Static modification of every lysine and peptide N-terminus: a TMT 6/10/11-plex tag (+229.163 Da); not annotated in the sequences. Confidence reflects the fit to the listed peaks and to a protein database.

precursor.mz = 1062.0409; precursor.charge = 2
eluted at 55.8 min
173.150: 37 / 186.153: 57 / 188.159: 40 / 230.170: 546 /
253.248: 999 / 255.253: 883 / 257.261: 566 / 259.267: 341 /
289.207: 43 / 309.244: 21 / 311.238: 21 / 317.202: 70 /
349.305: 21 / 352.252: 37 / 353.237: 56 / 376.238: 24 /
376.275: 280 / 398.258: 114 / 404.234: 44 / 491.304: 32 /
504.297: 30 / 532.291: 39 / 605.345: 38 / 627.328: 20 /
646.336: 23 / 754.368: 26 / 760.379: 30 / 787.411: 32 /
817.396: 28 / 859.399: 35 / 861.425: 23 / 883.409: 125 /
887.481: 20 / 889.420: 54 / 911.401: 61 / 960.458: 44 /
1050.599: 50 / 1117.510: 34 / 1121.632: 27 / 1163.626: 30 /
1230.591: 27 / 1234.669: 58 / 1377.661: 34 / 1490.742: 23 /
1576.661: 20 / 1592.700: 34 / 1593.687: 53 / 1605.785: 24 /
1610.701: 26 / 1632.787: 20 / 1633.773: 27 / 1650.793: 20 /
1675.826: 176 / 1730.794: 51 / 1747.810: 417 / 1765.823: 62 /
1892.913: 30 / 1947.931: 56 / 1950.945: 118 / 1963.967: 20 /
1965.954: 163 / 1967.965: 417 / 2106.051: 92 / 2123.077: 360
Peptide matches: unknown
Neutral mass: 2122.067 Da

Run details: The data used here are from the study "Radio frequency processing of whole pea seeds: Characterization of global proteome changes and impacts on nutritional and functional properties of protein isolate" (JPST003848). Taxon: Lathyrus oleraceus subsp. oleraceus. Recorded for this sample: material: seed protein isolate. The digest was prepared with trypsin. The mass spectrometer was Q Exactive.